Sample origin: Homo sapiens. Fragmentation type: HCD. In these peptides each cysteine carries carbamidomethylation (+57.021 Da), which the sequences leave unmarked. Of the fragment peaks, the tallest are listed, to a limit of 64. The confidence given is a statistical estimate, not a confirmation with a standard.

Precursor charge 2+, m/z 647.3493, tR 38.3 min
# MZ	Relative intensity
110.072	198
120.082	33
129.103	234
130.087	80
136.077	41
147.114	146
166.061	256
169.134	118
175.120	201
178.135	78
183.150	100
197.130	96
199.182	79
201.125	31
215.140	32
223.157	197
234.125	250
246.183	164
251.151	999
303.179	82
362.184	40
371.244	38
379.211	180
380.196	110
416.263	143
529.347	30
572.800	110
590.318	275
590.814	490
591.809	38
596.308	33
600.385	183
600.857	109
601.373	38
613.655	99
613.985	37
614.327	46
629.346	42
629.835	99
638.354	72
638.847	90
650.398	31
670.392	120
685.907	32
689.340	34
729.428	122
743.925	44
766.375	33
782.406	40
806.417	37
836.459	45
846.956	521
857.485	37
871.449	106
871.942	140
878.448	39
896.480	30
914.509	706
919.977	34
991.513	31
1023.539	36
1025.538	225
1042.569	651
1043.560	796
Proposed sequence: LHQ(+0.98)GQEAILQR 99%
Formula: C55H92N18O18
Theoretical neutral mass: 1292.6837 Da
Share of listed intensity explained: 50%
Backbone bonds with an ion: 10 of 10
Protein match: m7GpppX diphosphatase (DCPS, Q96C86)
Assigned peaks: {"imm(H)": 110.072, "y1+": 175.120, "a2+": 223.157, "b2+": 251.151, "y2+": 303.179, "b3-H2O+": 362.184, "b3+": 380.196, "y3+": 416.263, "y4+": 529.347, "y10++": 590.814, "y5+": 600.385, "p-H2O++": 638.354, "p-NH3++": 638.847, "y6+": 729.428, "y7+": 857.485, "b8+": 878.448, "y8+": 914.509, "b9+": 991.513, "y9-H2O+": 1025.538, "y9+": 1043.560}